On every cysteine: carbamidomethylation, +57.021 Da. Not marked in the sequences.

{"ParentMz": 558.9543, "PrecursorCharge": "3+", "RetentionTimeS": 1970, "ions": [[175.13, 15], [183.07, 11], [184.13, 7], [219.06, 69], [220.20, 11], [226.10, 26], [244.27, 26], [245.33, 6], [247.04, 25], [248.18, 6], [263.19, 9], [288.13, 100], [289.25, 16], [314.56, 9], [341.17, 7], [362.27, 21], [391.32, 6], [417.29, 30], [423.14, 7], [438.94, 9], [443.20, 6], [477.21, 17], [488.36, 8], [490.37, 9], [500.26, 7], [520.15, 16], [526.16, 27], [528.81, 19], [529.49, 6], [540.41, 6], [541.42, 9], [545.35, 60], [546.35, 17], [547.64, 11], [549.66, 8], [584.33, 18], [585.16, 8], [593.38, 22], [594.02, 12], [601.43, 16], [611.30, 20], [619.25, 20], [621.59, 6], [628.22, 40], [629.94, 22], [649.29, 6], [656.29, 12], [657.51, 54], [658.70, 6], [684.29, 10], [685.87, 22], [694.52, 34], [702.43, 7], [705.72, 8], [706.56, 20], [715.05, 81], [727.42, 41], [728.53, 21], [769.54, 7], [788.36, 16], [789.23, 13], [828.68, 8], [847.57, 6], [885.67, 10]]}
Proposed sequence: unknown

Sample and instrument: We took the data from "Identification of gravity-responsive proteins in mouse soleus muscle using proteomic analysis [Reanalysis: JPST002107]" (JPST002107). Sampled organism(s): Mus musculus. Soleus muscle proteins, apparently split into soluble and insoluble fractions, tryptic digestion, LC-MS/MS data-dependent acquisition on LTQ Orbitrap Elite; Mascot search against UniProt, 1% FDR; label-free quantification in Progenesis. Digestion of the proteins employed trypsin. Run on LTQ Orbitrap Elite, fragmented with CID. The fragment scans are low resolution (about ±0.5 m/z).